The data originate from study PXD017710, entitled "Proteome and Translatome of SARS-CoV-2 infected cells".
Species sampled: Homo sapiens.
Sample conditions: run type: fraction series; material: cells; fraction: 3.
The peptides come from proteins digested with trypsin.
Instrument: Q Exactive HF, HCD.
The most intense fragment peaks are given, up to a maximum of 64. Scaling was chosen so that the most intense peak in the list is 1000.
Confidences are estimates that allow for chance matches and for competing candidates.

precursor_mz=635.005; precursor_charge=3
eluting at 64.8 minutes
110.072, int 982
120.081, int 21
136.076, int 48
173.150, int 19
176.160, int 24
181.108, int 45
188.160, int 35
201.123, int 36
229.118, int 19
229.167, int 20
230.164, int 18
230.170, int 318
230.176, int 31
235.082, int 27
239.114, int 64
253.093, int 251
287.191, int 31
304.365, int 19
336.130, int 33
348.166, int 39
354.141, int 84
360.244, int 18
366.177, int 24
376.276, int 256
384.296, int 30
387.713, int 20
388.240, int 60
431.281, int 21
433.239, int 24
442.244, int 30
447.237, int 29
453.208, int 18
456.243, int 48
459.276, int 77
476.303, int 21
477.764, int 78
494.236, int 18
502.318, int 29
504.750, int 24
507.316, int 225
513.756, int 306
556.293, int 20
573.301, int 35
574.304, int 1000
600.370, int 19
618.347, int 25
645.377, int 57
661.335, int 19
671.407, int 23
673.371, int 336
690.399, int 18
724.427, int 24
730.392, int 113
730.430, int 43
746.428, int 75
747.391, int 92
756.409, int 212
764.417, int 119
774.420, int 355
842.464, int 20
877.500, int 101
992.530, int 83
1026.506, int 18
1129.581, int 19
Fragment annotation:
m/z 574.304: b4
m/z 110.072: imm(H)
m/z 774.420: b6
m/z 673.371: b5
m/z 230.170: tag ion
m/z 513.756: b8²⁺
m/z 376.276: y1
m/z 253.093: internal-HD
m/z 507.316: y2
m/z 756.409: b6-H2O
m/z 764.417: y4
m/z 877.500: y5
m/z 747.391: y4-NH3
m/z 354.141: internal-THD
m/z 992.530: y6
m/z 459.276: b3
m/z 746.428: a6
m/z 239.114: internal-TH
m/z 388.240: b2
m/z 645.377: a5
m/z 456.243: b7²⁺
m/z 201.123: internal-VT
m/z 336.130: internal-THD-H2O
m/z 287.191: b1
m/z 447.237: b7-H2O²⁺
m/z 618.347: y3-H2O
m/z 504.750: b8-H2O²⁺
m/z 366.177: internal-HDL
m/z 431.281: a3
m/z 556.293: b4-H2O
m/z 229.118: internal-DL
m/z 1129.581: y7
m/z 360.244: a2
m/z 1026.506: b8
m/z 453.208: internal-DVTH
m/z 494.236: internal-HDLQ
Ranking: {"[+229.1629]-GTADVTHDLQEMK[+229.1629]": "high, 99%"}
Mods: a TMT 6/10/11-plex tag on the N-terminus and a TMT 6/10/11-plex tag on K13 | Theoretical neutral mass: 1901.9923 Da | Explained intensity: 86% | Backbone bonds with an ion: 11 of 12 | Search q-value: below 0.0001 | From protein: Solute carrier family 2, facilitated glucose transporter member 1 (SLC2A1, P11166) | Measured neutral mass: 1901.993 Da